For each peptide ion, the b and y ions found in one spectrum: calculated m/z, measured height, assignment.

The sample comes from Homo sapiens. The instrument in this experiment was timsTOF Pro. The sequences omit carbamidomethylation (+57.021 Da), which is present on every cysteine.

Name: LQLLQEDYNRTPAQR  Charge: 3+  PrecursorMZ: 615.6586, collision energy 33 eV
m/z 355.234, RelativeIntensity 535, ann b3
m/z 471.267, RelativeIntensity 581, ann y4
m/z 503.265, RelativeIntensity 624, ann y8++
m/z 560.778, RelativeIntensity 596, ann y9++
m/z 572.315, RelativeIntensity 263, ann y5
m/z 625.300, RelativeIntensity 183, ann y10++
m/z 689.329, RelativeIntensity 347, ann y11++
m/z 745.871, RelativeIntensity 793, ann y12++
m/z 802.413, RelativeIntensity 999, ann y13++
m/z 866.442, RelativeIntensity 249, ann y14++
m/z 1005.522, RelativeIntensity 305, ann y8

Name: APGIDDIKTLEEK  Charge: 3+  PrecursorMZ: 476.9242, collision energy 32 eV
m/z 169.097, RelativeIntensity 86, ann b2
m/z 405.198, RelativeIntensity 999, ann y3
m/z 488.271, RelativeIntensity 874, ann y8++
m/z 569.257, RelativeIntensity 586, ann b6
m/z 577.309, RelativeIntensity 86, ann b11++
m/z 619.330, RelativeIntensity 845, ann y5
m/z 747.425, RelativeIntensity 461, ann y6
m/z 860.509, RelativeIntensity 663, ann y7
m/z 975.536, RelativeIntensity 471, ann y8
m/z 1260.668, RelativeIntensity 893, ann y11

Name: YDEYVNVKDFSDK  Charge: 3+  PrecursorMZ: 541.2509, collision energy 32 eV
m/z 279.098, RelativeIntensity 467, ann b2
m/z 349.172, RelativeIntensity 65, ann y3
m/z 408.140, RelativeIntensity 905, ann b3
m/z 476.740, RelativeIntensity 733, ann y8++
m/z 496.240, RelativeIntensity 546, ann y4
m/z 526.275, RelativeIntensity 999, ann y9++
m/z 571.203, RelativeIntensity 970, ann b4
m/z 611.267, RelativeIntensity 374, ann y5
m/z 672.328, RelativeIntensity 762, ann y11++
m/z 729.841, RelativeIntensity 683, ann y12++
m/z 739.362, RelativeIntensity 560, ann y6
m/z 838.430, RelativeIntensity 345, ann y7
m/z 952.473, RelativeIntensity 597, ann y8

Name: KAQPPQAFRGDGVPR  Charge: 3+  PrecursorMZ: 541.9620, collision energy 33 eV
m/z 425.251, RelativeIntensity 136, ann b4
m/z 428.262, RelativeIntensity 458, ann y4
m/z 541.299, RelativeIntensity 478, ann b10++
m/z 551.791, RelativeIntensity 370, ann y10++
m/z 600.310, RelativeIntensity 317, ann y6
m/z 600.318, RelativeIntensity 702, ann y11++
m/z 648.844, RelativeIntensity 999, ann y12++
m/z 712.873, RelativeIntensity 395, ann y13++
m/z 725.383, RelativeIntensity 307, ann b14++
m/z 748.392, RelativeIntensity 521, ann y14++

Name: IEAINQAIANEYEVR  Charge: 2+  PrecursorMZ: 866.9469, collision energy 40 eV
m/z 243.134, RelativeIntensity 400, ann b2
m/z 314.171, RelativeIntensity 999, ann b3
m/z 403.230, RelativeIntensity 438, ann y3
m/z 427.255, RelativeIntensity 342, ann b4
m/z 541.298, RelativeIntensity 185, ann b5
m/z 566.293, RelativeIntensity 409, ann y4
m/z 669.357, RelativeIntensity 181, ann b6
m/z 695.336, RelativeIntensity 190, ann y5
m/z 740.394, RelativeIntensity 395, ann b7
m/z 809.379, RelativeIntensity 633, ann y6
m/z 853.478, RelativeIntensity 390, ann b8
m/z 880.416, RelativeIntensity 414, ann y7
m/z 993.500, RelativeIntensity 190, ann y8
m/z 1064.537, RelativeIntensity 214, ann y9
m/z 1192.596, RelativeIntensity 62, ann y10
m/z 1306.639, RelativeIntensity 519, ann y11
m/z 1330.664, RelativeIntensity 276, ann b12
m/z 1490.760, RelativeIntensity 43, ann y13

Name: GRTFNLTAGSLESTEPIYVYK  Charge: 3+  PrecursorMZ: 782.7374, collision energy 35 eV
m/z 310.176, RelativeIntensity 329, ann y2
m/z 395.714, RelativeIntensity 378, ann b7++
m/z 409.245, RelativeIntensity 386, ann y3
m/z 459.743, RelativeIntensity 390, ann b9++
m/z 503.259, RelativeIntensity 573, ann b10++
m/z 550.287, RelativeIntensity 641, ann y9++
m/z 559.801, RelativeIntensity 422, ann b11++
m/z 572.308, RelativeIntensity 406, ann y4
m/z 576.289, RelativeIntensity 536, ann b5
m/z 614.808, RelativeIntensity 382, ann y10++
m/z 624.323, RelativeIntensity 134, ann b12++
m/z 667.839, RelativeIntensity 300, ann b13++
m/z 685.392, RelativeIntensity 235, ann y5
m/z 689.373, RelativeIntensity 459, ann b6
m/z 743.377, RelativeIntensity 276, ann y13++
m/z 782.445, RelativeIntensity 999, ann y6
m/z 790.421, RelativeIntensity 349, ann b7
m/z 831.410, RelativeIntensity 495, ann b16++
m/z 861.458, RelativeIntensity 215, ann b8
m/z 887.952, RelativeIntensity 361, ann b17++
m/z 911.487, RelativeIntensity 451, ann y7
m/z 918.479, RelativeIntensity 248, ann b9
m/z 1005.511, RelativeIntensity 300, ann b10
m/z 1012.535, RelativeIntensity 252, ann y8
m/z 1019.018, RelativeIntensity 414, ann b19++
m/z 1099.567, RelativeIntensity 227, ann y9
m/z 1100.550, RelativeIntensity 187, ann b20++
m/z 1118.595, RelativeIntensity 276, ann b11
m/z 1228.610, RelativeIntensity 402, ann y10
m/z 1247.638, RelativeIntensity 280, ann b12
m/z 1341.694, RelativeIntensity 280, ann y11